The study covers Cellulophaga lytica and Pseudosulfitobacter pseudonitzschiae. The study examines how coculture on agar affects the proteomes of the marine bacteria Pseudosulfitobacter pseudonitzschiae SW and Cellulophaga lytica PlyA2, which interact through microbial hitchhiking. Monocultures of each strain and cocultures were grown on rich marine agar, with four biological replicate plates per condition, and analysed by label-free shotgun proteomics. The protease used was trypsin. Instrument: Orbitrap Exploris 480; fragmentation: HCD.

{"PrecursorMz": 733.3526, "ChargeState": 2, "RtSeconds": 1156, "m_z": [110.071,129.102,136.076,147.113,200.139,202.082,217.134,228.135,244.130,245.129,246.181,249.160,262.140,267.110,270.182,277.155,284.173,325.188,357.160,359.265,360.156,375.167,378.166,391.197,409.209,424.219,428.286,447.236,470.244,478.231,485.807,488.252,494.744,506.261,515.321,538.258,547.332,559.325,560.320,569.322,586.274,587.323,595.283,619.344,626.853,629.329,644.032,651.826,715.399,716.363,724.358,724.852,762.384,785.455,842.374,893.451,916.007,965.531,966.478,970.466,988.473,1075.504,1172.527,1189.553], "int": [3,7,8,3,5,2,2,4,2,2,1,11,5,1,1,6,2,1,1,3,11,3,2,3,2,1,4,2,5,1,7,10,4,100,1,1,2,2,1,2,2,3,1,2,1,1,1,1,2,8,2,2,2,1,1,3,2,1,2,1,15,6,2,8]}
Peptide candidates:
  YLNSPESDIYHK 99%
Theoretical neutral mass: 1464.6885 Da | Taxon: Cellulophaga lytica | Order not fixed by the main ion series: P5-E6, S7-D8
Peak identities:
mz,ion
110.07,immonium H
129.10,y1-H2O
136.08,immonium Y
147.11,y1
249.16,a2
277.16,b2
284.17,y2
391.20,b3
447.24,y3
478.23,b4
494.74,y8^2+
538.26,y9^2+
560.32,y4
586.27,y10-H2O^2+
595.28,y10^2+
651.83,y11^2+
724.36,prec-H2O^2+
724.85,prec-NH3^2+
762.38,y6
970.47,y8-H2O
988.47,y8
1075.50,y9
1172.53,y10-NH3
1189.55,y10